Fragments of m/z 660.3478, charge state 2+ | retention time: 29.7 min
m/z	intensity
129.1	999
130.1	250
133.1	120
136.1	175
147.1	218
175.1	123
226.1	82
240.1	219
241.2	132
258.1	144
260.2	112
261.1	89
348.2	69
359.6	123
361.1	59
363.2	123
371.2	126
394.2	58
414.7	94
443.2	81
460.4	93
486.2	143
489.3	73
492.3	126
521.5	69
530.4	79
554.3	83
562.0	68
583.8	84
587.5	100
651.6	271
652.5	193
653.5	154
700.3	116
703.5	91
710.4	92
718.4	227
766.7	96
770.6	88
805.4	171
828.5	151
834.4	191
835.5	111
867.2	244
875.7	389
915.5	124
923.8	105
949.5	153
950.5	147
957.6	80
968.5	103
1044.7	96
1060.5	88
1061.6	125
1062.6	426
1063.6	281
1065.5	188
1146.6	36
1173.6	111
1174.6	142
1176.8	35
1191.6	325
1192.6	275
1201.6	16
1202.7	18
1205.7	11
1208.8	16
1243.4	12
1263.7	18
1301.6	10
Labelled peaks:
y1 +K 147.1
y2 +I 260.2
y3 +C 363.2
y4 +E 492.3
y7 +TIQ 834.4
y8 +D 949.5
y9 +L 1062.6
y10 +E 1191.6
b2 +KE 258.1
b3 +L 371.2
b4 +D 486.2
b6 +TI 700.3
b7 +Q 828.5
b8 +E 957.6
b9 +C 1060.5
b10 +I 1173.6
y1-H2O 129.1
y10-NH3 1174.6
b2-H2O 240.1
prec-H2O++ 651.6
y7 isotope 835.5
y9 isotope 1063.6
y10 isotope 1192.6
Best candidate: KELDTIQECIK
Conf.: very strong, 99%
Alternatives: none in contention
PTMs: none | Elemental formula: C56H98N14O20S | Theoretical neutral mass: 1318.6803 Da | Precursor mass error: +0.6 ppm | Intensity explained: 50% | Cleavages seen: 9 of 10 | Organism: Mus musculus | Measured neutral mass: 1318.681 Da | Order not fixed by the main ion series: T5-I6

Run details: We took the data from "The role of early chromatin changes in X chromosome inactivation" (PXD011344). The material is from Mus musculus. Experimental condition: strain: TX1072 female embryonic stem cell line or derived clone; material: embryonic stem cell nuclear extract; extract: anti-FLAG immunoprecipitation, on-bead digest. Enzymatic digestion was performed using trypsin. Mass spectrometer Orbitrap Fusion, fragmentation HCD. Fragment tolerance: 0.5 m/z.